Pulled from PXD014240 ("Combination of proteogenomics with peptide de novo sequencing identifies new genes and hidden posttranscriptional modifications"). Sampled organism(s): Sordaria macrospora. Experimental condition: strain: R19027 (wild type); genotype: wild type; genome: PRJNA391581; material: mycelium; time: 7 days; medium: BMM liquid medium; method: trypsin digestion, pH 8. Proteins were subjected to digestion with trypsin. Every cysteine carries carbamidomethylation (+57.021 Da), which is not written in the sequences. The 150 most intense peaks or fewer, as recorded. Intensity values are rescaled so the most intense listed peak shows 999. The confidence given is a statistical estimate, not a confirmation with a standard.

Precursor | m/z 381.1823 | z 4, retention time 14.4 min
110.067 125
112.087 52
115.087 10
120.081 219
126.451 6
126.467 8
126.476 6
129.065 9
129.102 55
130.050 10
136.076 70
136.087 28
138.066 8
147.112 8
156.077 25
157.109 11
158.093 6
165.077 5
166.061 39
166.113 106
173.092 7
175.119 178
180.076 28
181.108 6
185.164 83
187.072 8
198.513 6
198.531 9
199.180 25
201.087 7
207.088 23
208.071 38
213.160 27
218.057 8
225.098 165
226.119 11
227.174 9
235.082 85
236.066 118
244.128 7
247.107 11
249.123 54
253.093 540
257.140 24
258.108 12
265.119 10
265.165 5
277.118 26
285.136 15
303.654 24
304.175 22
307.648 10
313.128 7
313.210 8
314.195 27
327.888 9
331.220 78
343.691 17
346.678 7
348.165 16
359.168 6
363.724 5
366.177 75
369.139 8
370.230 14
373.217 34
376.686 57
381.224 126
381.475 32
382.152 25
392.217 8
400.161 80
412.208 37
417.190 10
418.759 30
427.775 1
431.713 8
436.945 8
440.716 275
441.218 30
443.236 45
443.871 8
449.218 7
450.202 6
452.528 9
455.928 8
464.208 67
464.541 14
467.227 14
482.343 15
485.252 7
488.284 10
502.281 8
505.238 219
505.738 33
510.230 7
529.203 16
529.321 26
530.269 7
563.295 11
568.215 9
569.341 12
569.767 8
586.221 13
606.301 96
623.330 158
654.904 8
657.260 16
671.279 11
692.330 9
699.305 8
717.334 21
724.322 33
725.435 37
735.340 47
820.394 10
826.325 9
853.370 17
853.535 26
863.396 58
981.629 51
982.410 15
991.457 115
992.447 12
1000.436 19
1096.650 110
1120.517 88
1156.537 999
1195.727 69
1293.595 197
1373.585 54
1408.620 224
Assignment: LDHFEGAEYERR, near certain
Modified residues: none
Formula: C66H96N20O22
Calculated mass: 1520.7008 Da
Matched intensity: 68%
Bond coverage: 10 of 11
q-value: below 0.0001
Source protein: Putative gamma-glutamylcyclotransferase (SMACR_08360, A0A8S8ZR19)
Protein's organism: Sordaria macrospora
Neutral mass: 1520.700 Da
Residues whose order the peaks leave open: Y9-E10
Fragment annotation:
1156.537 → y9
253.093 → internal DH
440.716 → y7++
1408.620 → y11
505.238 → y8++
120.081 → imm. F
1293.595 → y10
175.119 → y1
225.098 → internal DH-CO
623.330 → y4
991.457 → y8-H2O
166.113 → y2++
606.301 → y4-NH3
400.161 → internal DHF
331.220 → y2
366.177 → b3
136.076 → imm. Y
863.396 → y7-NH3
376.686 → y5++
249.123 → internal FE-CO
112.087 → imm. R-NH3
735.340 → y5-NH3
443.236 → y3-NH3
412.208 → y6++
505.738 → y8++ M+1
441.218 → y7++ M+1
314.195 → y2-NH3
277.118 → internal FE
257.140 → internal HF-CO
303.654 → y4-NH3++
529.203 → internal DHFE
348.165 → b3-H2O
285.136 → internal HF
992.447 → y8-NH3
258.108 → internal EGA
157.109 → y1-H2O
129.065 → internal GA
431.713 → y7-H2O++
187.072 → internal EG
313.210 → y2-H2O
699.305 → b6
569.767 → y9-H2O++
173.092 → internal AE-CO
201.087 → internal AE
450.202 → b8++
158.093 → y1-NH3
Probably co-isolated: VLLVDKKPVPTRR, charge 4, m/z 381.00; its peaks: b2 213.160, y4 529.321, y6 725.435, y7 853.535, y8 981.629, y9 1096.650, y10 1195.727